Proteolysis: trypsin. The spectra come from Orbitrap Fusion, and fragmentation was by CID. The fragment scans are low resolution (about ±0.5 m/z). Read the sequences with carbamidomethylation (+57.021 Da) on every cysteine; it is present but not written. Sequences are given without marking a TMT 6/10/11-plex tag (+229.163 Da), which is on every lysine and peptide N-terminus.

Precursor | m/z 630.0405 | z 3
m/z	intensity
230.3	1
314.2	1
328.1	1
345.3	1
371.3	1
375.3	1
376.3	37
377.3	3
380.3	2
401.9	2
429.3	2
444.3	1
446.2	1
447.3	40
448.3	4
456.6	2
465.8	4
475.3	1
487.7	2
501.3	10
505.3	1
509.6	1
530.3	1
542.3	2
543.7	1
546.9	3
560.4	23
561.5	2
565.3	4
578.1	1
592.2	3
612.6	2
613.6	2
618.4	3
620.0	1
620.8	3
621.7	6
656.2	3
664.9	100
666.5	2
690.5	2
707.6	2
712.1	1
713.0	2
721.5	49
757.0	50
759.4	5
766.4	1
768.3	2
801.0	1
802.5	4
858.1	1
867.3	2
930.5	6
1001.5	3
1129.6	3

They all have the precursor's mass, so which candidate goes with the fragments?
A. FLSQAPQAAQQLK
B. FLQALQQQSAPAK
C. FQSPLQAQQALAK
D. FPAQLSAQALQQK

FQSPLQAQQALAK (C). b and y ions with a match: 6 for A, 7 for B, 13 for C and 3 for D.

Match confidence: almost certain, 99%
Assigned peaks: y1 at 376.3, y2-H2O at 429.3, y2 at 447.3, y2 13C at 448.3, b6(2+) at 465.8, b7(2+) at 501.3, y3-H2O at 542.3, y3 at 560.4, y3 13C at 561.5, b8(2+) at 565.3, b10(2+) at 664.9, b11(2+) at 721.5, y5 at 759.4, b5 at 802.5, b6 at 930.5, b7 at 1001.5, b8 at 1129.6